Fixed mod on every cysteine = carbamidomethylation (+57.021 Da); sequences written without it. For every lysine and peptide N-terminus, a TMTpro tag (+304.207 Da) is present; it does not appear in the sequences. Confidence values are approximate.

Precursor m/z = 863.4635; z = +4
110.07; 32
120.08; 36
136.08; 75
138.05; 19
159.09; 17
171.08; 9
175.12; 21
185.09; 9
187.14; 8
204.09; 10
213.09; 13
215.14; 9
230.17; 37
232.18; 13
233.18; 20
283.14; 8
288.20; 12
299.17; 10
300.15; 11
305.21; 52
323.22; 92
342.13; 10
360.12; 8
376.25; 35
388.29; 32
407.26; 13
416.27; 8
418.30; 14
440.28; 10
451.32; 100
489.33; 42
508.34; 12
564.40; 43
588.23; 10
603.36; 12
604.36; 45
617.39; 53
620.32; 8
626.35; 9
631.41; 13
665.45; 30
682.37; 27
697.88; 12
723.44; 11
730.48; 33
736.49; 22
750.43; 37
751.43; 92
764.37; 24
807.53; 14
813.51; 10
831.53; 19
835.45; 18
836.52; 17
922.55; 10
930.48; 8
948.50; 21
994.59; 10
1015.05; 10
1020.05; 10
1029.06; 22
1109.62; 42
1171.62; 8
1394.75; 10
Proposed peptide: AIQLTYN(deam)PDESSKPN(deam)M(ox)IDAATLK (0.75); AIQLTYN(deam)PDESSKP(ox)N(deam)MIDAATLK (0.20)
Localization is not certain.
Peak annotations, taking the likeliest candidate:
m/z 136.08: Y immonium
m/z 300.15: int(IDA)
m/z 305.21: tag ion
m/z 342.13: int(PDE)
m/z 360.12: int(PN(deam)M(ox))
m/z 376.25: b1
m/z 451.32: y1
m/z 489.33: b2
m/z 564.40: y2
m/z 588.23: int(PN(deam)M(ox)ID)
m/z 617.39: b3
m/z 665.45: y3
m/z 697.88: y10(2+)
m/z 730.48: b4
m/z 736.49: y4
m/z 807.53: y5
m/z 813.51: b5-H2O
m/z 831.53: b5
m/z 922.55: y6
m/z 948.50: int(PDESSK)
m/z 994.59: b6
m/z 1020.05: b13-H2O(2+)
m/z 1029.06: b13(2+)
m/z 1109.62: b7
m/z 1171.62: y16(2+)
m/z 1394.75: y10

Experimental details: Source species: Homo sapiens. The proteins were cleaved with trypsin. Acquisition details: instrument Orbitrap Exploris 480, fragmentation HCD.